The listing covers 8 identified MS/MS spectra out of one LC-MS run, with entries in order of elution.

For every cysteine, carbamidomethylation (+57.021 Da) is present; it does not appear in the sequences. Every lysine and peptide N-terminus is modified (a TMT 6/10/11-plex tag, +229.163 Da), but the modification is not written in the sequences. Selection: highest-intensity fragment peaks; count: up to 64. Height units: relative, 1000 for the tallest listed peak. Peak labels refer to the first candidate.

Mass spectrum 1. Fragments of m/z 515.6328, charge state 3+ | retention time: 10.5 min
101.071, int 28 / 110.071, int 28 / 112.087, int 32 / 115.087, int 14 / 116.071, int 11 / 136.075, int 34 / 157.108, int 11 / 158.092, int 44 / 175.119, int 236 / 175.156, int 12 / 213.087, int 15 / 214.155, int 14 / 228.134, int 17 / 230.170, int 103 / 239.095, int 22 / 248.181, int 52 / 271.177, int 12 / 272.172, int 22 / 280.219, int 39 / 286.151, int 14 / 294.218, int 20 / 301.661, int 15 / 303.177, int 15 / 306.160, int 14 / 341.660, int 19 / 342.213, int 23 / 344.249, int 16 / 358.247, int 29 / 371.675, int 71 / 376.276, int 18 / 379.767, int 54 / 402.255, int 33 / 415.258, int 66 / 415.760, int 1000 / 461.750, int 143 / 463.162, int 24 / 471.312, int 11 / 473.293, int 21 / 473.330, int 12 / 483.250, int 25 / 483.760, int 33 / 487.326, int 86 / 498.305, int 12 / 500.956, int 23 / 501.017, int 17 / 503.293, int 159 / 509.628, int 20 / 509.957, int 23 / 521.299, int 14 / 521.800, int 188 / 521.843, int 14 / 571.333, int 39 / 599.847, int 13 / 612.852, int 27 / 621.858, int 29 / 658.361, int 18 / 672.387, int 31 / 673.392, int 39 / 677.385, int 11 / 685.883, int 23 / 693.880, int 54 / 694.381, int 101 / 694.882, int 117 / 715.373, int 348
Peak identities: y1 (175.12), y2 (303.18), y4 (503.29), y6 (715.37), b1^2 (294.22), b2^2 (358.25), b3^2 (415.76), b5^2 (521.80), b6^2 (571.33), b7^2 (621.86), b8^2 (685.88), y1-H2O (157.11), y1-NH3 (158.09), y2-NH3 (286.15), b7-H2O^2 (612.85), precursor-H2O^3 (509.63), precursor-NH3^3 (509.96), internal-DP (213.09), imm. Q (101.07), imm. R-NH3 (112.09), cleaved tag (230.17)
Suggested sequence: KQDPDVTQR, secure
Mods: only the fixed ones | Formula: C60[13C]8H115N17[15N]2O21 | Order not shown by the fragments: P4-D5

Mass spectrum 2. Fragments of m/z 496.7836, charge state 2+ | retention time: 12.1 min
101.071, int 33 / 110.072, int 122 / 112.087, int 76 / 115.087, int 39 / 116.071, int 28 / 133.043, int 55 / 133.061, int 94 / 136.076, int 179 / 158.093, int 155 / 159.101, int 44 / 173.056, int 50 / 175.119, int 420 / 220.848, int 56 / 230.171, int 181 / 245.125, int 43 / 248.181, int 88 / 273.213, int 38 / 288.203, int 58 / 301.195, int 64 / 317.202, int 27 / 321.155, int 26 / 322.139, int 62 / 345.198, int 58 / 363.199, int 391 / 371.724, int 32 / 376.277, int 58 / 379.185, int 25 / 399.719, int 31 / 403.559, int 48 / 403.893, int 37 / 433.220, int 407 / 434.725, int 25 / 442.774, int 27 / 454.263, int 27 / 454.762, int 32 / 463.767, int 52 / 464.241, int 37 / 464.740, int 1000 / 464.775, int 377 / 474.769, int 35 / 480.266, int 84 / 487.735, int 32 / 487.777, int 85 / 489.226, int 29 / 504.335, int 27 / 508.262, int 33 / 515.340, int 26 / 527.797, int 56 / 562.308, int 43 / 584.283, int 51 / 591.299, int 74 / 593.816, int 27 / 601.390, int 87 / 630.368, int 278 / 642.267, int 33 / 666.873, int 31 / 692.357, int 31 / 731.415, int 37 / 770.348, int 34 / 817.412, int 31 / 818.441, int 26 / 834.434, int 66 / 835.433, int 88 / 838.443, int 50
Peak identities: y1 (175.12), y3 (363.20), y6 (692.36), b3 (515.34), b4 (630.37), b5 (731.42), b6 (818.44), y1-NH3 (158.09), y2-NH3 (245.13), a1 (273.21), precursor-H2O^2 (487.78), imm. R-NH3 (112.09), cleaved tag (230.17)
Suggested sequence: ATLDTSR, secure
Mods: only the fixed ones | Formula: C38[13C]4H74N11[15N]O15 | Order not shown by the fragments: T2-L3

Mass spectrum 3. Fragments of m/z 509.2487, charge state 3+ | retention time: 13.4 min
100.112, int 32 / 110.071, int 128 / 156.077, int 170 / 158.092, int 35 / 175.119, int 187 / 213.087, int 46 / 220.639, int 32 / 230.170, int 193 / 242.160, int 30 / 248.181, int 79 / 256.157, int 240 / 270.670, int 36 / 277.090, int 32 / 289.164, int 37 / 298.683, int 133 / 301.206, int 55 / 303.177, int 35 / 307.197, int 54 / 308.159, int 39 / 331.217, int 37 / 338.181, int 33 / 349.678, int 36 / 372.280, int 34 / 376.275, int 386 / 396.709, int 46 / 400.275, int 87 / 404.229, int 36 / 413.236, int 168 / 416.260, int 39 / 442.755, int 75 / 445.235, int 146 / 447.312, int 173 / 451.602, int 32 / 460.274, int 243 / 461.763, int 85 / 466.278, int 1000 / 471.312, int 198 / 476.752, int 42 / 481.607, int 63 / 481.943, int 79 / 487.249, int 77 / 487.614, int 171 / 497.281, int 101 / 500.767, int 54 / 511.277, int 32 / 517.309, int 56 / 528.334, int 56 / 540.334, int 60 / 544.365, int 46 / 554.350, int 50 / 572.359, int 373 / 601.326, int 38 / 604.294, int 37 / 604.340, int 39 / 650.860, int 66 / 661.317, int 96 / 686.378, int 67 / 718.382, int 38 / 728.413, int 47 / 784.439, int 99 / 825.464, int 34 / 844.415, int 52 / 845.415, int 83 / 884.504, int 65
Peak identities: y1 (175.12), y2 (303.18), y3 (416.26), y4 (517.31), y5 (604.34), y6 (718.38), b4 (604.29), b5 (661.32), y1-NH3 (158.09), cleaved tag (230.17)
Suggested sequence: MAGDGM[+15.9949]NSTIQR, probable
Mods: oxidation on M6 | Formula: C57[13C]4H105N18[15N]O22S2 | From protein: Cell shape-determining protein MreB (mreB, A0A6P1ZIH9) | Order not shown by the fragments: M1-D4

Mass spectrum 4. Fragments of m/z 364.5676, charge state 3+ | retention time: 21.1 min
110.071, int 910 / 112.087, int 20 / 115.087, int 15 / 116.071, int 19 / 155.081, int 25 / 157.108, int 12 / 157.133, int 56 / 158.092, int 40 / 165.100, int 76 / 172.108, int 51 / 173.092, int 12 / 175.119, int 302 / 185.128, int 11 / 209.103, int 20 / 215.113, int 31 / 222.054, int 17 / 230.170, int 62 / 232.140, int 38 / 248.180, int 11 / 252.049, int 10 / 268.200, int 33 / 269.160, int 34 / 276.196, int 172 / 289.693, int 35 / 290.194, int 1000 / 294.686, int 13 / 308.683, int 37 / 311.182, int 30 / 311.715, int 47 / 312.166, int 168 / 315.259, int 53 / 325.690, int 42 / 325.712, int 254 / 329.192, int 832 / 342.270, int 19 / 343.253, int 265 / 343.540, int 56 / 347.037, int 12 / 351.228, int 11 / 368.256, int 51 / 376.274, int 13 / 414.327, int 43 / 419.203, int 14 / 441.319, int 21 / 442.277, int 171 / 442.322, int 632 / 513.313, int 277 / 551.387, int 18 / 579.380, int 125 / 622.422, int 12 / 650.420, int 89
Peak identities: y1 (175.12), y2 (232.14), y3 (329.19), y3^2 (165.10), y4 (442.28), y5 (513.31), y6^2 (325.69), b1 (343.25), b2 (442.32), b3 (579.38), b3^2 (290.19), b4 (650.42), b4^2 (325.71), y1-H2O (157.11), y1-NH3 (158.09), y2-NH3 (215.11), y3-H2O (311.18), y3-NH3 (312.17), a1 (315.26), a2 (414.33), a3 (551.39), a4 (622.42), internal-PG (155.08), internal-AI-CO (157.13), internal-AI (185.13), internal-HA (209.10), imm. H (110.07), imm. R-NH3 (112.09), cleaved tag (230.17)
Suggested sequence: IVHAIPGR, secure
Mods: only the fixed ones | Formula: C47[13C]4H87N14[15N]O11 | Order not shown by the fragments: none

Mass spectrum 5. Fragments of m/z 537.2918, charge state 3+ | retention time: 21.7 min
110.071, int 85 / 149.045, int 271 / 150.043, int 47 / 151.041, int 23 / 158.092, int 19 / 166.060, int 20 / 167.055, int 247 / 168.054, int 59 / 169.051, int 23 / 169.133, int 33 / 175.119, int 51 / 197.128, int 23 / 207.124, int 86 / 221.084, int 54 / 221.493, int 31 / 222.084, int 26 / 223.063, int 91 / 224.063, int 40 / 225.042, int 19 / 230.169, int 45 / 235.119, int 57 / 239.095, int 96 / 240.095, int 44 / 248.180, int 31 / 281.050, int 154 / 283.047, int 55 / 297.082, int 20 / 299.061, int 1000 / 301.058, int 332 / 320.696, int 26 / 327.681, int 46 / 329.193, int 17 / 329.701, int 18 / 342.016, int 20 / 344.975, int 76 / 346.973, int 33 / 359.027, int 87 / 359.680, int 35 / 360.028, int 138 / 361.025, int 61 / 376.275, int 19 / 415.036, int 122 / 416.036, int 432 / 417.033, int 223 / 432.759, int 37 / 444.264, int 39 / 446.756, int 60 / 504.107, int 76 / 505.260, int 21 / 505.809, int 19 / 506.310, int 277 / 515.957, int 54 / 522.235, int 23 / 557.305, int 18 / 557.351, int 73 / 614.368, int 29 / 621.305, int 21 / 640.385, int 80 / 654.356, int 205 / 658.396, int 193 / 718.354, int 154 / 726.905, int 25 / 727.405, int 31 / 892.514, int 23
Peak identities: y1 (175.12), y4 (522.24), y5 (621.31), y6 (718.35), y6^2 (359.68), b2 (444.26), b3 (557.35), b4 (658.40), b6 (892.51), b6^2 (446.76), y1-NH3 (158.09), y3-CH4SO (329.19), y5-CH4SO (557.31), y6-CH4SO (654.36), y6-CH4SO^2 (327.68), b4-H2O (640.39), precursor-CH4SO^3 (515.96), imm. H (110.07), cleaved tag (230.17)
Suggested sequence: DVLTPHPVEM[+15.9949]AR, probable
Mods: oxidation on M10 | Formula: C67[13C]4H117N18[15N]O21S | Order not shown by the fragments: D1-V2, P5-H6, E9-A11

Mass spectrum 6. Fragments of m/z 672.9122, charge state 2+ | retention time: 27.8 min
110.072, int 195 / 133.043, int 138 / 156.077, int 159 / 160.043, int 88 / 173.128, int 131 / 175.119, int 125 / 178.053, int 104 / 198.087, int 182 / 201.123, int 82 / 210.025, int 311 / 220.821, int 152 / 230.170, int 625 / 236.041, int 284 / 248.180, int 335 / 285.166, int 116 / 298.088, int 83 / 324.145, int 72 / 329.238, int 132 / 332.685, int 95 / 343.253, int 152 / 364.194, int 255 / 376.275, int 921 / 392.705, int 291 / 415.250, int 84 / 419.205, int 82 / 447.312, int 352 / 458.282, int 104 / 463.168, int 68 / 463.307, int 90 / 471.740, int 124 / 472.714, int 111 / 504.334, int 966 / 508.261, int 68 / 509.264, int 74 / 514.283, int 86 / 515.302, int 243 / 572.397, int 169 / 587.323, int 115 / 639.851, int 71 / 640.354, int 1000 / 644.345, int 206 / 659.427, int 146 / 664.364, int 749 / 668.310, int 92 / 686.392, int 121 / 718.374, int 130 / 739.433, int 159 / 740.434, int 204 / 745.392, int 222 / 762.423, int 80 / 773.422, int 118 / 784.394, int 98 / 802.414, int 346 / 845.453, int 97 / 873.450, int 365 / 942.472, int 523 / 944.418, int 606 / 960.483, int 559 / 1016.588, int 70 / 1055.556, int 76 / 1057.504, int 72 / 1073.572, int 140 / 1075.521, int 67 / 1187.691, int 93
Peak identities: y1 (376.28), y3 (572.40), y4 (659.43), y7 (1016.59), b1 (329.24), b2 (458.28), b3 (587.32), b4 (686.39), b5 (773.42), cleaved tag (230.17)
Suggested sequence: VEEVSPVK, probable
Mods: only the fixed ones | Formula: C55[13C]8H107N11[15N]2O18 | From protein: Trigger factor (tig, A0A6P1ZGE1) | Order not shown by the fragments: P6-V7

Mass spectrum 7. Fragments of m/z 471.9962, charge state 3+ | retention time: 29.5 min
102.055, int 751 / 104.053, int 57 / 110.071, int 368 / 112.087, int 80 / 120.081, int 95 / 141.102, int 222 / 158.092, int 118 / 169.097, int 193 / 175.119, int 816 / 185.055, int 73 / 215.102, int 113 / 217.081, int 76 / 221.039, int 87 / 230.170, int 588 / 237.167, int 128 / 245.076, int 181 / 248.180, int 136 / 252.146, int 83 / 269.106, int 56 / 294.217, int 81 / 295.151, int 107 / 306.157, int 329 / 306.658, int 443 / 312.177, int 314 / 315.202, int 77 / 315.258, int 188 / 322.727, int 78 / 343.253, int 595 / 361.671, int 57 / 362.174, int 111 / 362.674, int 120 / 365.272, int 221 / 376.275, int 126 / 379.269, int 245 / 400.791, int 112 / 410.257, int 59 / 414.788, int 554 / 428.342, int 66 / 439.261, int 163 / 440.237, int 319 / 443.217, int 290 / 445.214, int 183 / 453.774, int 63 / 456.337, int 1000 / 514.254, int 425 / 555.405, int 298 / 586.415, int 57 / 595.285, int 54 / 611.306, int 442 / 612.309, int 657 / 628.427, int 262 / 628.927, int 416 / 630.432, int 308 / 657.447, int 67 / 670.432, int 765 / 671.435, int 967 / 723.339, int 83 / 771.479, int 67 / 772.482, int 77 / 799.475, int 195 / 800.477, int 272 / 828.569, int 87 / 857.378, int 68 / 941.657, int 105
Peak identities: y1 (376.28), y2^2 (237.17), y3 (586.42), y4 (657.45), b1^2 (294.22), b2^2 (322.73), b3^2 (379.27), b4 (828.57), b4^2 (414.79), b5 (941.66), cleaved tag (230.17)
Suggested sequence: KGIAIPK, probable
Mods: only the fixed ones | Formula: C58[13C]12H123N12[15N]3O14 | From protein: L-lactate permease (DQK91_10485, A0A6P1ZGV4) | Order not shown by the fragments: none
Probable co-eluting peptide: ILVDEPAMHR/3 at m/z 470.60, with y1 (175.12), y2 (312.18), y3 (443.22), b2 (456.34), y4 (514.25), b3 (555.41), y5 (611.31), b4 (670.43), b5 (799.48)

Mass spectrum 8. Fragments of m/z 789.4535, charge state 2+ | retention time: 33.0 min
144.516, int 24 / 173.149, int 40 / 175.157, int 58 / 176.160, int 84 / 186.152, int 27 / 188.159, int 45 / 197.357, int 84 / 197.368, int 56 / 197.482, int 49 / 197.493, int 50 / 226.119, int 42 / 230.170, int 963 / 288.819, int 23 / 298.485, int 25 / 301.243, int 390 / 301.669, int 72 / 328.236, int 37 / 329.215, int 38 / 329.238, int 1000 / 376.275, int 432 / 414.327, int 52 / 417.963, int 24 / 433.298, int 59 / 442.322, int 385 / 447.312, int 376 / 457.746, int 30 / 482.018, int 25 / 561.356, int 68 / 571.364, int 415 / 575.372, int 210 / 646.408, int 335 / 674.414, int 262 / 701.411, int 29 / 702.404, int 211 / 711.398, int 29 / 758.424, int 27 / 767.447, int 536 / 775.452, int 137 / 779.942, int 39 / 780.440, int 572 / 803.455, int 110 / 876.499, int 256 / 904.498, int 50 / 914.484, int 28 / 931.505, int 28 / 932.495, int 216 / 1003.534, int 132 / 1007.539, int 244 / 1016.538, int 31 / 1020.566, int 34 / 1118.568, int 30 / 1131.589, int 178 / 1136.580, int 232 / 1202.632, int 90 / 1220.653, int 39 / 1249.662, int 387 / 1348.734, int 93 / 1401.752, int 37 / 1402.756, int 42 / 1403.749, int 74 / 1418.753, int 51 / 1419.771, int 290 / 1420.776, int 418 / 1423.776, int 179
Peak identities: y1 (376.28), y2 (447.31), y3 (575.37), y4 (646.41), y5 (775.45), y6 (876.50), y7 (1007.54), y8 (1136.58), y9 (1249.66), b1 (329.24), b2 (442.32), b3 (571.36), b4 (702.40), b5 (803.46), b6 (932.50), b7 (1003.53), b8 (1131.59), b9 (1202.63), y5-NH3 (758.42), y8-H2O (1118.57), b6-H2O (914.48), a1 (301.24), a2 (414.33), a4 (674.41), a6 (904.50), precursor-H2O^2 (780.44), cleaved tag (230.17)
Suggested sequence: VIEMTEAQAK, secure
Mods: only the fixed ones | Formula: C63[13C]8H122N14[15N]2O21S | Order not shown by the fragments: none

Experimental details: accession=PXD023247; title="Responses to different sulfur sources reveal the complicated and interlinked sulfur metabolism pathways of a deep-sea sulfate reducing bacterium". Organism(s): Oceanidesulfovibrio marinus. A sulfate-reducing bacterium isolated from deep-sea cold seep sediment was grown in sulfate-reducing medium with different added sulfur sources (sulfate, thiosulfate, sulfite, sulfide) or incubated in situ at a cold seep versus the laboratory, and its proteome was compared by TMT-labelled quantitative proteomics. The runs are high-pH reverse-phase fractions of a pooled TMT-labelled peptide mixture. Conditions of this sample: run type: fraction series; strain: CS1; material: cells. The digest was prepared with trypsin. Spectra were recorded on Q Exactive Plus using HCD fragmentation.